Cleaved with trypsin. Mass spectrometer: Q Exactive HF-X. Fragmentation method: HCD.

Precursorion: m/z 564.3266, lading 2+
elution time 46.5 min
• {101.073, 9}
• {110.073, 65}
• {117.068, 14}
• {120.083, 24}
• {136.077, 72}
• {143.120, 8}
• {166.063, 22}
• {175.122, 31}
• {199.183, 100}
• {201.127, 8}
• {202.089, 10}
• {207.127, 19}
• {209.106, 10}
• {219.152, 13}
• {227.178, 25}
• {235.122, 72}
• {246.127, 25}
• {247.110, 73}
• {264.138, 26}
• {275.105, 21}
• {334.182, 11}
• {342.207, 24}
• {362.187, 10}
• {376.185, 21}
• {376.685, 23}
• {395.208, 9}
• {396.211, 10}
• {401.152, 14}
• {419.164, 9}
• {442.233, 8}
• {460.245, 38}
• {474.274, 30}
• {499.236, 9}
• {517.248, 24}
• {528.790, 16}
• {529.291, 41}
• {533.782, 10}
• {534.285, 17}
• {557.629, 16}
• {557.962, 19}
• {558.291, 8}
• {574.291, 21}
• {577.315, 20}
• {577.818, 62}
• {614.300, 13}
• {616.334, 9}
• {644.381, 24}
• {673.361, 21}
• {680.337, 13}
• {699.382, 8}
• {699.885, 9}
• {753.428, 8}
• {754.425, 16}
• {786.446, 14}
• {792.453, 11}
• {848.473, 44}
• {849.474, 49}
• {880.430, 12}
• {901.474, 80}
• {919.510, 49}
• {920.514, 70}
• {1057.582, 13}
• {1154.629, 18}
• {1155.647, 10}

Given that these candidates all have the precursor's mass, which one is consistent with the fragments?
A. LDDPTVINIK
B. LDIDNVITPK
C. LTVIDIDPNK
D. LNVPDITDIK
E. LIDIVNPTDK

E, LIDIVNPTDK. b and y ions matched in the spectrum: 0 for A, 2 for B, 0 for C, 1 for D and 7 for E.

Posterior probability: 99%
Ions assigned:
* 199.183 = a_2
* 901.474 = y_8
* 849.474 = b_8-NH3
* 460.245 = y_4
* 227.178 = b_2
* 342.207 = b_3
* 574.291 = y_5
* 673.361 = y_6
* 786.446 = y_7
* 442.233 = y_4-H2O
Likely co-fragmented peptide: QYGSVPHAGFGLGLER, 3+, precursor 563.30. Ions: y_1 175.122, y_4 474.274, y_6 644.381, y_8 848.473, y_9 919.510